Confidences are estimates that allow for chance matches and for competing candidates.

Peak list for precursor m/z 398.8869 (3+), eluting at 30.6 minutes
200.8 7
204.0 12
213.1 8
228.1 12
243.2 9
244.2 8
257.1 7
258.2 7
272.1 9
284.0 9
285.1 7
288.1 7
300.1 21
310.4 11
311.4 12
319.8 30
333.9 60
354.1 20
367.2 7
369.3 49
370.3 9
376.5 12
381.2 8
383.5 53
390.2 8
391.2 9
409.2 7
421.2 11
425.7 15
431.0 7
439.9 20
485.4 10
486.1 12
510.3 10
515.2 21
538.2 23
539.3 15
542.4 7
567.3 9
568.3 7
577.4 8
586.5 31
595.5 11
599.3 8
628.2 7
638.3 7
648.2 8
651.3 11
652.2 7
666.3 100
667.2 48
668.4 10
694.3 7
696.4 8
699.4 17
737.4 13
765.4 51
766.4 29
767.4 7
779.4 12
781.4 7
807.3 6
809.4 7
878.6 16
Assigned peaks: y2 +GQ at 204.0, y7 at 781.4, y7(2+) at 391.2, b2 +VK at 228.1, b7 at 765.4, b7(2+) at 383.5, b8 +I at 878.6, b8(2+) at 439.9, y3-NH3 at 300.1, y6(2+) or b6(2+) at 333.9, y6 or b6 at 666.3, b7 M+1 at 766.4
Candidates: {"VKEGDHVIIGQ": 0.80, "none of these": 0.20}

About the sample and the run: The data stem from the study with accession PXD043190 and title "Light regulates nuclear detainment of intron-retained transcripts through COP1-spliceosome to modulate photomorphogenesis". Biological source: Arabidopsis thaliana. Conditions of this sample: genotype: DCS6 overexpression (YFP tag); treatment: immunoprecipitation bait DCS6 (YFP tag). The digest was prepared with trypsin. Run on Orbitrap Fusion, fragmented with HCD. The fragment scans are low resolution (about ±0.5 m/z).